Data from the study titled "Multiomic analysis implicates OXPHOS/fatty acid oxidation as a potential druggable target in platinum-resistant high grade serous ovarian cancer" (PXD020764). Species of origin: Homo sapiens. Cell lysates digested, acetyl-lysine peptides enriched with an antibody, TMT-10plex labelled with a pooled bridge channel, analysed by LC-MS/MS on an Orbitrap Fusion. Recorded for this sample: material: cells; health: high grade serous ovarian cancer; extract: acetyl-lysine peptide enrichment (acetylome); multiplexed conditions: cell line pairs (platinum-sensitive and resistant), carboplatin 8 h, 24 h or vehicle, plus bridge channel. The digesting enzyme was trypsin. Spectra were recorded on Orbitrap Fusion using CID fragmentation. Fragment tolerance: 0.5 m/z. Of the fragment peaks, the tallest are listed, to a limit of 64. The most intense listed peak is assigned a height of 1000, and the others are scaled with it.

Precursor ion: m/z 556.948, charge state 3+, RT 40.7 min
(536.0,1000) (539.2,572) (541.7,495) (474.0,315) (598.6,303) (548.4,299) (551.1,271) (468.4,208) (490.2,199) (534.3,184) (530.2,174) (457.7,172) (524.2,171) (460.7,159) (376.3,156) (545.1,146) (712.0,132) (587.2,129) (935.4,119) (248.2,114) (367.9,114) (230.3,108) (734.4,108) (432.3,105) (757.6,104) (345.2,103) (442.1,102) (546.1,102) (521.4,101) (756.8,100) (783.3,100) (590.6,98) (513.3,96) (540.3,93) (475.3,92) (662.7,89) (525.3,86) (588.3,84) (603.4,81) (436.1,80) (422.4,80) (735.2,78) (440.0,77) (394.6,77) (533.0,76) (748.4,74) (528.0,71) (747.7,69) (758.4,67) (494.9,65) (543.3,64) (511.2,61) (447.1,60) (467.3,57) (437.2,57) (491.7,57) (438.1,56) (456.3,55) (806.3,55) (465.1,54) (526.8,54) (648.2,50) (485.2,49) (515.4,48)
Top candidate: [TMT6plex]-EDSSSAEFLEK[Acetyl]R (confidence 99%)
Chemical formula: C68[13C]4H114N17[15N]O27
Calculated mass: 1667.8205 Da
Explained intensity: 27%
Cleavages seen: 6 of 11
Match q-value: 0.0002
Protein's organism: Homo sapiens
Residues whose order the peaks leave open: E1-S4, S5-A6, L9-E10
Labelled peaks:
(536.0,1000)(?) (539.2,572)(?) (541.7,495)(b8^2) (474.0,315)(y3 or b2) (598.6,303)(y10^2 or b9^2) (548.4,299)(?) (551.1,271)(prec-H2O^3) (468.4,208)(?) (490.2,199)(?) (534.3,184)(?) (530.2,174)(?) (457.7,172)(?) (524.2,171)(?) (460.7,159)(?) (376.3,156)(?) (545.1,146)(?) (712.0,132)(?) (587.2,129)(y4) (935.4,119)(b7) (248.2,114)(?) (367.9,114)(?) (230.3,108)(?) (734.4,108)(y5) (432.3,105)(y6^2) (757.6,104)(?) (345.2,103)(y2) (442.1,102)(?) (546.1,102)(?) (521.4,101)(?) (756.8,100)(?) (783.3,100)(?) (590.6,98)(?) (513.3,96)(?) (540.3,93)(?) (475.3,92)(?) (662.7,89)(b10^2) (525.3,86)(?) (588.3,84)(?) (603.4,81)(?) (436.1,80)(?) (422.4,80)(?) (735.2,78)(?) (440.0,77)(?) (394.6,77)(b6-H2O^2) (533.0,76)(?) (748.4,74)(?) (528.0,71)(?) (747.7,69)(b11^2) (758.4,67)(?) (494.9,65)(?) (543.3,64)(?) (511.2,61)(y8^2) (447.1,60)(?) (467.3,57)(?) (437.2,57)(?) (491.7,57)(?) (438.1,56)(?) (456.3,55)(?) (806.3,55)(b6) (465.1,54)(?) (526.8,54)(?) (648.2,50)(b4) (485.2,49)(?) (515.4,48)(?)